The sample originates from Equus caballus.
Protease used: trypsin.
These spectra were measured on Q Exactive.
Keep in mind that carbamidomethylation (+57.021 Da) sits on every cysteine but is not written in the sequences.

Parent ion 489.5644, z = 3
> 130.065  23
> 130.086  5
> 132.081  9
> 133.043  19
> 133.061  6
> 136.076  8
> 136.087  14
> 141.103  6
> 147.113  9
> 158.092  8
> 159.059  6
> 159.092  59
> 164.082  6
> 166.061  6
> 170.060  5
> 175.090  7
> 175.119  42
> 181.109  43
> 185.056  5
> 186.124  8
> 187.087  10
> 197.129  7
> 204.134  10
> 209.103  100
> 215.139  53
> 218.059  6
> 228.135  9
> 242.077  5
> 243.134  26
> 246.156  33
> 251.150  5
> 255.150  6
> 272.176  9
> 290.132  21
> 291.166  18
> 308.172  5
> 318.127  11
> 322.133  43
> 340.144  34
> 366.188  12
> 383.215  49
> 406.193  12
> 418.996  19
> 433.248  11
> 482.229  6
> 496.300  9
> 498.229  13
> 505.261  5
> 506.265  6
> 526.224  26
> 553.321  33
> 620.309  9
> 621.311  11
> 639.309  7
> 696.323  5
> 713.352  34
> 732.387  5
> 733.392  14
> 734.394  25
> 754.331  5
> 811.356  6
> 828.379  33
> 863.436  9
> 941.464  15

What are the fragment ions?
175.119 = y(1), 246.156 = y(2), 383.215 = y(3), 496.300 = y(4), 553.321 = y(5), 713.352 = y(6), 828.379 = y(7), 941.464 = y(8), 209.103 = b(2), 340.144 = b(3), 526.224 = b(4), 639.309 = b(5), 754.331 = b(6), 158.092 = y(1)-NH3, 366.188 = y(3)-NH3, 696.323 = y(6)-NH3, 811.356 = y(7)-NH3, 322.133 = b(3)-H2O, 181.109 = a(2), 498.229 = a(4), 218.059 = internal-CG, 251.150 = internal-IH, 290.132 = internal-MW-CO, 308.172 = internal-GIH, 318.127 = internal-MW, 133.043 = C(cam) immonium, 159.092 = W immonium

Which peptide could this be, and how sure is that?
HAMWIDCGIHAR
Assignment confidence: 99%

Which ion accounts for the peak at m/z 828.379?
Peak m/z 828.379 -> y(7): the last 7 residues (DCGIHAR), charge 1+.

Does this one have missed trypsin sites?
The peptide contains none.

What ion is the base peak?
m/z 209.103 is labelled b(2), which refers to the first 2 residues (HA), charge 1+.